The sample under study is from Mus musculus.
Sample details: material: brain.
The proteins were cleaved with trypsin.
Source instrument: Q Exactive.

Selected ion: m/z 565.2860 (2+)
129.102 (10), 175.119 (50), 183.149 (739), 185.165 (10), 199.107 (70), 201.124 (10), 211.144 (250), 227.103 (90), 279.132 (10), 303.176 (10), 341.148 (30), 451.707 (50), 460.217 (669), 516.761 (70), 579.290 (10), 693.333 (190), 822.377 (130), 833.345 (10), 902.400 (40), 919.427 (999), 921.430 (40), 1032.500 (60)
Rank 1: PLPENEFQR, probability 99%
PTMs: none
Chemical formula: C50H76N14O16
Theoretical neutral mass: 1128.5564 Da
Mass error: +1.0 ppm
Bond coverage: 7 of 8
Organism: Mus musculus
Measured neutral mass: 1128.557 Da
Peak labels: [(175.119, "y1"), (303.176, "y2"), (579.290, "y4"), (693.333, "y5"), (822.377, "y6"), (919.427, "y7"), (460.217, "y7^2+"), (1032.500, "y8"), (516.761, "y8^2+"), (211.144, "b2"), (902.400, "y7-NH3"), (451.707, "y7-NH3^2+"), (183.149, "a2"), (199.107, "PE-CO internal"), (227.103, "PE internal"), (341.148, "PEN internal")]